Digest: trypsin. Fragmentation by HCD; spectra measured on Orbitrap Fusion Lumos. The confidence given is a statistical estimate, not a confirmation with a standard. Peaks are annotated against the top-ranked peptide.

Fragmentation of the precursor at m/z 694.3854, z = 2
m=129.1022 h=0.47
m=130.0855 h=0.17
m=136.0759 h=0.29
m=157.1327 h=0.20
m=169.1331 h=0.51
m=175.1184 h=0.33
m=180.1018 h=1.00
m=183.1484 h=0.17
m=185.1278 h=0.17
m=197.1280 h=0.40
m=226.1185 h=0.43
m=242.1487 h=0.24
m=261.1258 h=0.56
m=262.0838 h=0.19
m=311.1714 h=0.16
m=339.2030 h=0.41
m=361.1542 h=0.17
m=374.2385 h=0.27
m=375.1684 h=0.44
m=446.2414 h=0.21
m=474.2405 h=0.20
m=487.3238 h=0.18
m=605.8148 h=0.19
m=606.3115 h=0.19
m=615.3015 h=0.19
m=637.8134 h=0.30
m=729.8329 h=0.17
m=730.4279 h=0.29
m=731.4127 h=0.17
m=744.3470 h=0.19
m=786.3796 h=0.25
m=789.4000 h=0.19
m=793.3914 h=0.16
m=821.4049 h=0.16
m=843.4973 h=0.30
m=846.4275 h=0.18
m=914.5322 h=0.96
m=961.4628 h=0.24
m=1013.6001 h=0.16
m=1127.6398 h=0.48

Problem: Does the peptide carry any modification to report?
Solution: Yes. Modification entry: oxidation on M2.

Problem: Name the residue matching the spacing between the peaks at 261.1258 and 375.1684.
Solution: A difference of 114.0426 is observed; it matches asparagine (N), residue mass 114.0429.

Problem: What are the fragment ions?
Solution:
129.1022,y1-H2O
130.0855,y1-NH3
197.1280,b2-CH4SO
261.1258,b2
311.1714,b3-CH4SO
361.1542,M[+15.9949]NV internal
374.2385,y3
375.1684,b3
446.2414,a4
474.2405,b4
487.3238,y4
843.4973,y7
914.5322,y8
1013.6001,y9
1127.6398,y10

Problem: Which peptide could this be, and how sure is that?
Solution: LM[+15.9949]NVAINELNIK, very high